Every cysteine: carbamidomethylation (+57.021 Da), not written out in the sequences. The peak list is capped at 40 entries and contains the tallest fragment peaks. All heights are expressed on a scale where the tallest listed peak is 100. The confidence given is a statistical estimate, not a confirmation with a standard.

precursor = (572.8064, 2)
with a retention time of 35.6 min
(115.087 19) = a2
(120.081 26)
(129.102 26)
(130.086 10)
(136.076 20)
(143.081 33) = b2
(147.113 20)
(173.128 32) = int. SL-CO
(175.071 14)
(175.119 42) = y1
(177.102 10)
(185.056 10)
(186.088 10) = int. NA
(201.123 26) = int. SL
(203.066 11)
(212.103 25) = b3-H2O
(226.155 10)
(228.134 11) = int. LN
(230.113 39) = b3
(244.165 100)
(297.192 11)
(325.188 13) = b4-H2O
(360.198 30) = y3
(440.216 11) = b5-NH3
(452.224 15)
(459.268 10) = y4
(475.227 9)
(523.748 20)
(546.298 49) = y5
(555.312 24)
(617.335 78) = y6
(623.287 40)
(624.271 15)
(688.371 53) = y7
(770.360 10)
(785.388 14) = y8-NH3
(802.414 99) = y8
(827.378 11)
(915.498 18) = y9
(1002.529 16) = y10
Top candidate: AASLNAASVANR (prob. 0.99)
Mods: none
Chemical formula: C46H81N17O17
Calculated monoisotopic mass: 1143.5996 Da
Precursor error: -1.2 ppm
Matched intensity: 60%
Bonds covered: 9 of 11
From protein: Uncharacterized protein (MARPO_0055s0059, A0A2R6WVB3)
Protein positions: 1492-1503
Species: Marchantia polymorpha
Precursor neutral mass: 1143.598 Da
Order not fixed by the main ion series: A10-N11

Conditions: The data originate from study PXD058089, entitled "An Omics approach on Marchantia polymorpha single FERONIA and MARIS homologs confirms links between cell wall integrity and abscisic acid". The sample derives from Marchantia polymorpha. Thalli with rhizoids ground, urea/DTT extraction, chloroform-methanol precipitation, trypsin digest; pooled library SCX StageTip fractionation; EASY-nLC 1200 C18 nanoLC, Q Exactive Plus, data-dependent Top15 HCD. Experimental condition: run type: fraction series; material: thallus with rhizoids; pooled conditions: Tak-1, Tak-2, Mpfer-1, Mpmri-1; extract: strong cation exchange fractionation; fraction: SCX fraction 5. Peptides were produced with trypsin as the protease. Run on Q Exactive Plus, fragmented with HCD.